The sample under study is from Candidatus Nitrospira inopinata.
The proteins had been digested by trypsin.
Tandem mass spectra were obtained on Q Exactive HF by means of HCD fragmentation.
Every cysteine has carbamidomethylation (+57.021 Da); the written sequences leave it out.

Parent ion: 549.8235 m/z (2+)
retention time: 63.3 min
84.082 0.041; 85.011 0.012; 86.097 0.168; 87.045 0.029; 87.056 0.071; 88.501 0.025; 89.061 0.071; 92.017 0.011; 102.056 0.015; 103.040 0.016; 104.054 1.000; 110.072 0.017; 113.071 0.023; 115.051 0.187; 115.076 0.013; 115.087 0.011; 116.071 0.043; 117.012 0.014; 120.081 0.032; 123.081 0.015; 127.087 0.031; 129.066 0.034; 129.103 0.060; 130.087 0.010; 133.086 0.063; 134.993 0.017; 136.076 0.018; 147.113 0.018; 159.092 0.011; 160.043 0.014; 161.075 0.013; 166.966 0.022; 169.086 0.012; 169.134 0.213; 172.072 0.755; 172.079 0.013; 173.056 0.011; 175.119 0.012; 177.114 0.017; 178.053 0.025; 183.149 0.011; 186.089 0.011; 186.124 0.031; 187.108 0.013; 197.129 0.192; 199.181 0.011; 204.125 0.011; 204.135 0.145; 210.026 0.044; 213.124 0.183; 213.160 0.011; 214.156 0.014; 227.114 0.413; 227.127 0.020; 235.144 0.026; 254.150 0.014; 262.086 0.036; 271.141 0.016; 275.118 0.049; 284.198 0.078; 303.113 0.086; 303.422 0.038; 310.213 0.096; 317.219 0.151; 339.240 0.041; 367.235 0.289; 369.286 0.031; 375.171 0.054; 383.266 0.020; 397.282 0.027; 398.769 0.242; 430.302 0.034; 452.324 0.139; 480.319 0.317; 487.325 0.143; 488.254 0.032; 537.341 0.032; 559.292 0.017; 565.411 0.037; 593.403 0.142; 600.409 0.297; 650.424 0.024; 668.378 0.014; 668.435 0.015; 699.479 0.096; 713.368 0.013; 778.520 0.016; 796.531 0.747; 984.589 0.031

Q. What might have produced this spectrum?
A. {"(+43.01)-AGMPVLGIIGK": "85%", "something unlisted": "15%"}

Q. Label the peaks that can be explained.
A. immonium K-NH3 (84.082); immonium L/I (86.097); a1 (87.056); immonium M (104.054); b1 (115.051); y1-H2O (129.103); y1-NH3 (130.087); y1 (147.113); internal PV-CO (169.134); b2 (172.072); y2-H2O (186.124); y2-NH3 (187.108); internal PV (197.129); y2 (204.135); internal VL (213.160); a3 (275.118); internal LGI (284.198); b3 (303.113); internal PVL (310.213); y3 (317.219); internal PVLG (367.235); internal VLGI (383.266); internal LGII (397.282); y8++ (398.769); y4 (430.302); internal PVLGI (480.319); y5 (487.325); internal PVLGII (593.403); y6 (600.409); y7 (699.479); y8 (796.531); y10 (984.589)

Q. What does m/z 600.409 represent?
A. m/z 600.409 is labelled y6, which refers to the last 6 residues (LGIIGK), charge 1+.

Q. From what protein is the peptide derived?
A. Nitrite oxidoreductase, alpha subunit (nxrA, A0A0S4KRS1), residues 226 to 236.

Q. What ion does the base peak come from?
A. That peak, m/z 104.054, is immonium M: the immonium ion of methionine.

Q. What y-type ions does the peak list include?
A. y1, y2, y3, y4, y5, y6, y7, y8 and y10.